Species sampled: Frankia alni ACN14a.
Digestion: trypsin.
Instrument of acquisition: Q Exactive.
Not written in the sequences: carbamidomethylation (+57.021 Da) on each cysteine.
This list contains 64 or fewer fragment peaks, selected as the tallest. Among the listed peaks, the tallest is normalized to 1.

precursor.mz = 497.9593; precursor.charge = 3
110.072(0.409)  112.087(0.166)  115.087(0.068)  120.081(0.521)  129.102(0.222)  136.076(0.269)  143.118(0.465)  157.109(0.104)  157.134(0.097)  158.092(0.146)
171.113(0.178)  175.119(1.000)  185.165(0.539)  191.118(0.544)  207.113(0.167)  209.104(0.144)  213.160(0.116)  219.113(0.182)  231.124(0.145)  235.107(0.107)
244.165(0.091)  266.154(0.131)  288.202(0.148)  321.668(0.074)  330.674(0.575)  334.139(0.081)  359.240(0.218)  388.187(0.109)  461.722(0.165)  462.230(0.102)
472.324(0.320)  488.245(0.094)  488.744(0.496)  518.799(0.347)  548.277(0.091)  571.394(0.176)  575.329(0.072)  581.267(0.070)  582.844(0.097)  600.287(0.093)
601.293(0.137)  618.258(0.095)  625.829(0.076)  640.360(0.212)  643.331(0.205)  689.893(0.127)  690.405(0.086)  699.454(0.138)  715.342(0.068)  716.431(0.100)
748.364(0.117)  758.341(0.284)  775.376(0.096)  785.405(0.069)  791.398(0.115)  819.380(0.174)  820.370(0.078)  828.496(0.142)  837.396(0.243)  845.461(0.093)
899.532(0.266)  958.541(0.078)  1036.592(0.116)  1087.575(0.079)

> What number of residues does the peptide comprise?
Length: 13 residues.

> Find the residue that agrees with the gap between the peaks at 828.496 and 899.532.
A difference of 71.036 is observed; it matches alanine (A), residue mass 71.037.

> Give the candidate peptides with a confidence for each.
LVDKHAEQVLAIR
Certainty: 0.99

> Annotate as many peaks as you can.
175.119 -> y1 +R; 288.202 -> y2 +I; 359.240 -> y3 +A; 472.324 -> y4 +L; 571.394 -> y5 +V; 699.454 -> y6 +Q; 828.496 -> y7 +E; 899.532 -> y8 +A; 1036.592 -> y9 +H; 518.799 -> y9(2+); 582.844 -> y10(2+) +K; 640.360 -> y11(2+) +D; 689.893 -> y12(2+) +V; 213.160 -> b2 +LV; 157.109 -> y1-H2O; 158.092 -> y1-NH3; 575.329 -> b5-H2O; 185.165 -> a2; 110.072 -> imm H; 112.087 -> imm R-NH3

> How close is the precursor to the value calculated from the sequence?
The error is -0.6 ppm relative to the theoretical m/z of 497.9596.

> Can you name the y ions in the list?
y1, y2, y3, y4, y5, y6, y7, y8, y9, y10, y11 and y12.